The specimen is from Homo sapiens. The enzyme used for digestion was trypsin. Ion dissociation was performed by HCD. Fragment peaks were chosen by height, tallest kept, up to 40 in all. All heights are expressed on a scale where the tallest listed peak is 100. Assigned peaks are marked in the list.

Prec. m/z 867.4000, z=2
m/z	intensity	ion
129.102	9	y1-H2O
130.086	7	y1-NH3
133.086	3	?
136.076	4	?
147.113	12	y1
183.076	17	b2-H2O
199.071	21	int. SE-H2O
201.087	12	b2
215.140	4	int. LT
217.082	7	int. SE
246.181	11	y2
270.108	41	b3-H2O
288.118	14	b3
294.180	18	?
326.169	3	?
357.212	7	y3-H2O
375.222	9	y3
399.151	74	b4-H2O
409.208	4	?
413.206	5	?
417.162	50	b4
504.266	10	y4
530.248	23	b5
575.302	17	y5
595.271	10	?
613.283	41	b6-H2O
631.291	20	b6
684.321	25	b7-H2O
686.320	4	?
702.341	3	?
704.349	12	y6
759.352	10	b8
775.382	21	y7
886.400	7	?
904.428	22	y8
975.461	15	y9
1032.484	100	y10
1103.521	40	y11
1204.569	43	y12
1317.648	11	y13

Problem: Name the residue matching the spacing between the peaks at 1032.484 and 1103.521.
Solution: The gap equals 71.037 and corresponds to alanine (A), which has a residue mass of 71.037.

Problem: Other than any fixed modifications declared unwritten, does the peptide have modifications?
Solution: Yes. Reportable: acetylation on the N-terminus.

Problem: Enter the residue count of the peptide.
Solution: 17 residues long.

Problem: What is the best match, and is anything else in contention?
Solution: (+42.01)-SASELTAGAEAEAEEVK (strong)

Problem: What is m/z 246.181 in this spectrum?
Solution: The ion observed at m/z 246.181 is y2. It represents the last 2 residues (VK), charge 1+.

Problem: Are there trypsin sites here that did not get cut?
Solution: There are none.

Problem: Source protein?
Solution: Testis-specific Y-encoded-like protein 1 (TSPYL1, Q9H0U9), residues 140 to 156.